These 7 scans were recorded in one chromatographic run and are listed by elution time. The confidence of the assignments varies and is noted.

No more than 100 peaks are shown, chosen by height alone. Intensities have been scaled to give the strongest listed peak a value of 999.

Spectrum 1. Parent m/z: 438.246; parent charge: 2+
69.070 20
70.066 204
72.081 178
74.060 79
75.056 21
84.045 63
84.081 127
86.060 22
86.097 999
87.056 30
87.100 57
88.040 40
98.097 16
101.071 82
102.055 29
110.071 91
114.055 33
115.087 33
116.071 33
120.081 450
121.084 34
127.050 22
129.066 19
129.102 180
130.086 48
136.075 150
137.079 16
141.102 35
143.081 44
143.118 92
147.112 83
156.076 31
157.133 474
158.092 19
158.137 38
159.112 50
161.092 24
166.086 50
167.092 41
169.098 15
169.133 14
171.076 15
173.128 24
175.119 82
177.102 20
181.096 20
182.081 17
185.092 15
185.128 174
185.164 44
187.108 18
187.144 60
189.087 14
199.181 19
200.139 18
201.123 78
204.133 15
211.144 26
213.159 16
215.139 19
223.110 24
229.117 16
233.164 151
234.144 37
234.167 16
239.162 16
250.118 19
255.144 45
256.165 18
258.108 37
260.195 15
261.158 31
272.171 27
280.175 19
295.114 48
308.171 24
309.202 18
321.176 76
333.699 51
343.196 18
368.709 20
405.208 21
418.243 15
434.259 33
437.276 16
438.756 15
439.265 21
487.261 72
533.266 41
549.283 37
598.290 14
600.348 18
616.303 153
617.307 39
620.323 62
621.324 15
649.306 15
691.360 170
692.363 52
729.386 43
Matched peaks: y1 (147.11), y2 (234.14), y3 (321.18), y4 (434.26), y5 (549.28), y6 (620.32), y7 (691.36), b2 (185.13), b3 (256.17), y1-H2O (129.10), y1-NH3 (130.09), a2 (157.13), internal AAD (258.11), imm. K-NH3 (84.08), imm. L/I (86.10), imm. D (88.04), imm. L/I isotope (87.10), a2 isotope (158.14), y6 isotope (621.32), y7 isotope (692.36)
Peptide matches:
1) ALAADISSK [high]
PTMs: none; Chemical formula: C37H66N10O14; Explained intensity: 43%; Peptide ends: one end was not made by the enzyme; Order not fixed by the main ion series: A1-L2

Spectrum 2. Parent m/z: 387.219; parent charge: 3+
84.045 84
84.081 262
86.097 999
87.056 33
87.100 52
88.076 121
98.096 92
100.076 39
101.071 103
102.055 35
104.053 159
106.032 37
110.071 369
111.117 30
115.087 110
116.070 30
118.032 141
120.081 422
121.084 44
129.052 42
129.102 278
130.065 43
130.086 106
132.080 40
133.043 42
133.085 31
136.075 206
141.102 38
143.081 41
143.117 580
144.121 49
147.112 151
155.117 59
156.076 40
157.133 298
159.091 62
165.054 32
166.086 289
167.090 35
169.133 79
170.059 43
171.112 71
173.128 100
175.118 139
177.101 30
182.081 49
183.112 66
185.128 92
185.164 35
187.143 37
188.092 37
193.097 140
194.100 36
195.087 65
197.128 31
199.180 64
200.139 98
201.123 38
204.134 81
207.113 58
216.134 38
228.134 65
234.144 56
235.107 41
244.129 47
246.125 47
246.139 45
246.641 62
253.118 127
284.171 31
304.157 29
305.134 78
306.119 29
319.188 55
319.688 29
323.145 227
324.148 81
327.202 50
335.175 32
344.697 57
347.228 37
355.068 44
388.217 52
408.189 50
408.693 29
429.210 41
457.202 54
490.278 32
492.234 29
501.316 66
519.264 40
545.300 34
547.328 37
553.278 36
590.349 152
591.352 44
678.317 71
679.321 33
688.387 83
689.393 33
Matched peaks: none
Peptide matches: unidentified

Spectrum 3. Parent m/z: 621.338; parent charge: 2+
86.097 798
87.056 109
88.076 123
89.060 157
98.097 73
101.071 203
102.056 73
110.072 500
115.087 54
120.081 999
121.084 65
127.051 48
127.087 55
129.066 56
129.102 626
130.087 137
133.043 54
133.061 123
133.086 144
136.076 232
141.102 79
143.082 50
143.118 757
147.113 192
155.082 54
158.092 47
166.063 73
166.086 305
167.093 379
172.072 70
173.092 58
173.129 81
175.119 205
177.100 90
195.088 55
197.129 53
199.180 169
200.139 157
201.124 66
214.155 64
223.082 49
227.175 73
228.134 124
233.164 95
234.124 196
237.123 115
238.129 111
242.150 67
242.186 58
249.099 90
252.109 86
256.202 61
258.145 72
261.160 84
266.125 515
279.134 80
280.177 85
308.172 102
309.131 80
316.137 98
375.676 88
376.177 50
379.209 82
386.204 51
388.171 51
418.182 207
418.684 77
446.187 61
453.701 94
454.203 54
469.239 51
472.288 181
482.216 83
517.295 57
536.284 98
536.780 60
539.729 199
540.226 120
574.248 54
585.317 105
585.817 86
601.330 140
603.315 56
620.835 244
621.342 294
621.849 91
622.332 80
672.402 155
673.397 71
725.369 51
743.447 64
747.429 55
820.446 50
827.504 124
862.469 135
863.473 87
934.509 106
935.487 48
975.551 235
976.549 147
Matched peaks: y1 (147.11), y4 (517.30), y6 (673.40), y7 (820.45), y8 (934.51), y9(2+) (536.28), b2 (308.17), b6 (725.37), y1-H2O (129.10), y1-NH3 (130.09), y2-H2O (258.15), y3-H2O (386.20), a1 (143.12), a2 (280.18), imm. L/I (86.10), imm. N (87.06), imm. Q (101.07), imm. E (102.06), imm. H (110.07), imm. F (120.08), imm. F isotope (121.08)
Peptide matches:
1) [Carbamidomethyl]-IHNFGVIQEK [moderate]

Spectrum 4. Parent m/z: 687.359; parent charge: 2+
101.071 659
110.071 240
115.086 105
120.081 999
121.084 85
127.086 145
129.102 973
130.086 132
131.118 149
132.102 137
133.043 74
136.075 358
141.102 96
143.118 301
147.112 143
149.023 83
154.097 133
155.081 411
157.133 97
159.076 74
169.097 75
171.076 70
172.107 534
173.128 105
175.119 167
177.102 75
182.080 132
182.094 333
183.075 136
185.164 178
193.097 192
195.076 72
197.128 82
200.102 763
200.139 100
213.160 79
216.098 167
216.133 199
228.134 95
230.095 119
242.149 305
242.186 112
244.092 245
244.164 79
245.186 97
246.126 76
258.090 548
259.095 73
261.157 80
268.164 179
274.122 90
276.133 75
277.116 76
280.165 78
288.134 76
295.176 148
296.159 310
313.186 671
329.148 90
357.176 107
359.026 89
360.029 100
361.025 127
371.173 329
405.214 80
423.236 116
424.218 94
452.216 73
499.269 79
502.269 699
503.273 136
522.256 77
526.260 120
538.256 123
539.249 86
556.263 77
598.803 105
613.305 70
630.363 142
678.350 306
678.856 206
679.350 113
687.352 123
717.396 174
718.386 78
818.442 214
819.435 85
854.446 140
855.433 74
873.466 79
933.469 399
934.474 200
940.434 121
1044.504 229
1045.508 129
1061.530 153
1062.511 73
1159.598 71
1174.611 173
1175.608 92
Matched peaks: y1 (132.10), y2 (245.19), y3 (405.21), y4 (502.27), y5 (630.36), y6 (717.40), y7 (818.44), y8 (933.47), y9 (1061.53), y10 (1174.61), b2 (200.10), b3 (313.19), y9-NH3 (1044.50), b2-H2O (182.09), b2-NH3 (183.08), b3-H2O (295.18), b3-NH3 (296.16), b4-H2O (423.24), b4-NH3 (424.22), b5-H2O (538.26), b5-NH3 (539.25), a1 (101.07), a2 (172.11), precursor-H2O(2+) (678.35), precursor(2+) (687.35), internal QD-CO (216.10), internal SK (216.13), internal PC[Carbamidomethyl]-CO (230.10), internal LQ (242.15), internal QD (244.09), internal C[Carbamidomethyl]L-CO (246.13), internal PC[Carbamidomethyl] (258.09), internal C[Carbamidomethyl]L (274.12), internal LQD (357.18), internal PC[Carbamidomethyl]L (371.17), internal KPC[Carbamidomethyl]L (499.27), imm. C(cam) (133.04), internal PC[Carbamidomethyl] isotope (259.10), y4 isotope (503.27), precursor-H2O(2+) isotope (678.86), y8 isotope (934.47), y9-NH3 isotope (1045.51), y10 isotope (1175.61)
Peptide matches:
1) QALQDTSKPC[Carbamidomethyl]LL [very high]
PTMs: carbamidomethylation on C10; Chemical formula: C58H100N16O20S; Explained intensity: 54%; Peptide ends: one end was not made by the enzyme; Order not fixed by the main ion series: Q1-A2

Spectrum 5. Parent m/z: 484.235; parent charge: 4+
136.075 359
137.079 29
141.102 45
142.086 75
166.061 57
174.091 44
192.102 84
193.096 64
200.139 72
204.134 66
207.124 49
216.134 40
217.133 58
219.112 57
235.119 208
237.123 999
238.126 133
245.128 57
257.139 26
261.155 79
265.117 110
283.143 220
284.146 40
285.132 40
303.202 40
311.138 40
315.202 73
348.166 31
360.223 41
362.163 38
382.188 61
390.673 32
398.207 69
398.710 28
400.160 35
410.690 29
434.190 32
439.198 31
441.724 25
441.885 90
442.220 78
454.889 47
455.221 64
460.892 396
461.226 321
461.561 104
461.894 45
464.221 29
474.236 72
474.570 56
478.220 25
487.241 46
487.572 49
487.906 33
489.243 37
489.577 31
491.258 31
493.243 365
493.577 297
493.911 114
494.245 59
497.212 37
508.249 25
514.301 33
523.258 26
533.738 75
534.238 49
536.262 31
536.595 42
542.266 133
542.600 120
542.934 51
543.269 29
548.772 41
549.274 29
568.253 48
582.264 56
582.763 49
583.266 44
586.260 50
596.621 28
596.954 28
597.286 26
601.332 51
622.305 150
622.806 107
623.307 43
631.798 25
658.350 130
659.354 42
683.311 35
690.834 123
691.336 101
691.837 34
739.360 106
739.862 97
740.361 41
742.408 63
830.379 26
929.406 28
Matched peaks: y2 (204.13), y3 (303.20), y4(2+) (216.13), y14(3+) (508.25), b2 (265.12), b12(3+) (478.22), a2 (237.12), internal FPH (382.19), internal HFD (400.16), internal PHFD (497.21), internal PHFDVS (683.31), imm. Y (136.08), imm. Y isotope (137.08), a2 isotope (238.13)
Peptide matches:
1) TYFPHFDVSH[Carbamidomethyl]GSAQVKG [very low]
2) TYFPH[Carbamidomethyl]FDVSHGSAQVKG [very low]
3) [Carbamidomethyl]-TYFPHFDVSHGSAQVKG [very low]
The doubt is over which residue is modified.

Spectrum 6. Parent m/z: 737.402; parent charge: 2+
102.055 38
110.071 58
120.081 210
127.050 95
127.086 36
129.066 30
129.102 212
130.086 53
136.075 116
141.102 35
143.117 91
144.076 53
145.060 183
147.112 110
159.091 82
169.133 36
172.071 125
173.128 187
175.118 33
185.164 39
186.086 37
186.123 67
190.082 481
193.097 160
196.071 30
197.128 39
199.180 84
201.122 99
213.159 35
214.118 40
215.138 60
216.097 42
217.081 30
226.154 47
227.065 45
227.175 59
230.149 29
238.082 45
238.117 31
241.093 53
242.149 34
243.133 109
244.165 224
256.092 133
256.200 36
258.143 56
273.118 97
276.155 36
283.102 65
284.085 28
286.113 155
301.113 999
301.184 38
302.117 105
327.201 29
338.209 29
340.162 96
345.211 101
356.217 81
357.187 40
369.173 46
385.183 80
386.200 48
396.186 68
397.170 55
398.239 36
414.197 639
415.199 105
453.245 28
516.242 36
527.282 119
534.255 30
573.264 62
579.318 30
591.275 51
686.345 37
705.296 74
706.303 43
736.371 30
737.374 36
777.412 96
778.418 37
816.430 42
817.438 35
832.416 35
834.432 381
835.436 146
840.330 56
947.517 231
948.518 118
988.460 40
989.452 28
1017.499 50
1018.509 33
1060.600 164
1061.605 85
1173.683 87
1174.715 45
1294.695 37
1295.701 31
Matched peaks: y1 (147.11), y2 (244.17), y3 (345.21), y7 (777.41), y8 (834.43), y9 (947.52), y10 (1060.60), y11 (1173.68), b2 (301.11), b3 (414.20), b4 (527.28), y1-H2O (129.10), y1-NH3 (130.09), y2-H2O (226.15), y3-H2O (327.20), y4-H2O (398.24), y8-H2O (816.43), b2-H2O (283.10), b2-NH3 (284.09), b3-H2O (396.19), b3-NH3 (397.17), a1 (145.06), a2 (273.12), a3 (386.20), internal LL-CO (199.18), internal LL (227.18), internal QL (242.15), internal PTYAT (534.26), imm. Y (136.08), b2 isotope (302.12), b3 isotope (415.20), y7 isotope (778.42), y8-H2O isotope (817.44), y8 isotope (835.44), y9 isotope (948.52), y10 isotope (1061.61)
Peptide matches:
1) [Carbamidomethyl]-DQLLLGPTYATPK [moderate]

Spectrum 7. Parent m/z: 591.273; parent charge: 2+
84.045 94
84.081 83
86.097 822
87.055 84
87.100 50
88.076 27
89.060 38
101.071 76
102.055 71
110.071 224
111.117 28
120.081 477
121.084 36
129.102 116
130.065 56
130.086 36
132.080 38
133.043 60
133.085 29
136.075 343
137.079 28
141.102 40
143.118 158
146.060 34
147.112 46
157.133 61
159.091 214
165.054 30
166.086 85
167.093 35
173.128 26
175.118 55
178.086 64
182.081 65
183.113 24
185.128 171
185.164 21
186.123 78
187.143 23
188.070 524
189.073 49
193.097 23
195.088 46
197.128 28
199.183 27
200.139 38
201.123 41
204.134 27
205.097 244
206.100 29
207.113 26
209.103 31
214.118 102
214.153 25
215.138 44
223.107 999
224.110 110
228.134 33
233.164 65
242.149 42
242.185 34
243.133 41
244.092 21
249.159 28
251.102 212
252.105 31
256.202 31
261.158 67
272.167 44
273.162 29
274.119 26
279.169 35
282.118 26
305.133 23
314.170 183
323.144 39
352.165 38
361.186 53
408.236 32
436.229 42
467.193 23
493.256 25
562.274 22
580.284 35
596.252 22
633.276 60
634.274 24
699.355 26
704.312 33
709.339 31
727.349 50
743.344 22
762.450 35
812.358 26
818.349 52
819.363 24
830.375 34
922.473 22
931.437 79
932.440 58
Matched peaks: y1 (205.10), y2 (352.17), y5 (633.28), y6 (704.31), y7 (818.35), y8 (931.44), b2 (251.10), b7 (743.34), b8 (830.38), b8-H2O (812.36), a2 (223.11), internal HG-CO (167.09), internal HG (195.09), internal LN-CO (200.14), internal AH (209.10), internal LN (228.13), internal HGS (282.12), internal NAH (323.14), internal LNAH (436.23), imm. L/I (86.10), imm. N (87.06), imm. H (110.07), imm. F (120.08), imm. Y (136.08), imm. W (159.09), imm. L/I isotope (87.10), imm. F isotope (121.08), imm. Y isotope (137.08), y1 isotope (206.10), a2 isotope (224.11), b2 isotope (252.11), y5 isotope (634.27), y8 isotope (932.44)
Peptide matches:
1) SYLNAHGSFW [high]
PTMs: none; Chemical formula: C56H72N14O15; Explained intensity: 55%; Peptide ends: one end was not made by the enzyme; Order not fixed by the main ion series: S1-Y2, H6-G7

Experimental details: Runs compare knockout and wild-type samples across two acquisition batches. The later batch pairs liver and lung samples from individual knockout and wild-type animals; the earlier batch splits samples into H and L groups. Experimental condition: material: liver. Proteolytic enzyme: trypsin. How were the ions fragmented? By HCD.